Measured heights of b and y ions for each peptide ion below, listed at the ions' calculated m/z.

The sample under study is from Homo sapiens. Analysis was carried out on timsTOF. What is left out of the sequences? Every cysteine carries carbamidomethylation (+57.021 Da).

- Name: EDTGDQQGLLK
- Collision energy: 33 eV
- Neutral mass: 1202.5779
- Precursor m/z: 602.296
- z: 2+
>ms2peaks
245.077:24 b2
260.197:60 y2
403.146:92 b4
430.302:36 y4
518.173:100 b5
558.361:26 y5
646.232:51 b6
686.420:85 y6
801.446:71 y7
831.312:34 b8
858.468:42 y8
959.516:61 y9
1074.543:33 y10
$$$$

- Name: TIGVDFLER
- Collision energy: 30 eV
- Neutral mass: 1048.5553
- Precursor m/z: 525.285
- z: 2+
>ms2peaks
272.160:7 b3
371.229:17 b4
417.246:14 y3
564.314:21 y4
679.341:50 y5
746.408:15 b7
778.409:5 y6
835.431:100 y7
948.515:8 y8
$$$$

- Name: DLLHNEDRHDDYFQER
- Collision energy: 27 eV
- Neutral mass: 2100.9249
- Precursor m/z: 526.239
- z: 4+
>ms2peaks
304.162:27 y2
371.680:27 y5(2+)
419.190:26 b7(2+)
432.220:45 y3
479.261:20 b4
555.236:18 y8(2+)
565.771:30 b9(2+)
579.289:100 y4
593.304:35 b5
623.284:31 b10(2+)
633.286:22 y9(2+)
680.797:45 b11(2+)
690.800:37 y10(2+)
722.347:22 b6
742.352:41 y5
762.329:48 b12(2+)
812.343:21 y12(2+)
835.863:46 b13(2+)
837.374:25 b7
857.379:27 y6
880.872:24 y13(2+)
899.893:17 b14(2+)
$$$$

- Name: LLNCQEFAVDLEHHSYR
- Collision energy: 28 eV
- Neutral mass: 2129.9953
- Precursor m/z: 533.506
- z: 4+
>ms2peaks
227.175:19 b2
338.182:41 y2
341.218:25 b3
350.170:14 y5(2+)
414.691:29 y6(2+)
425.214:12 y3
471.233:17 y7(2+)
501.249:8 b4
528.747:50 y8(2+)
562.273:38 y4
578.281:100 y9(2+)
613.799:74 y10(2+)
629.308:18 b5
687.333:24 y11(2+)
699.332:56 y5
751.855:31 y12(2+)
758.350:16 b6
785.372:14 b13(2+)
815.884:13 y13(2+)
828.375:26 y6
905.419:9 b7
941.459:9 y7
952.921:17 y15(2+)
976.456:11 b8
1056.486:11 y8
1155.554:23 y9
$$$$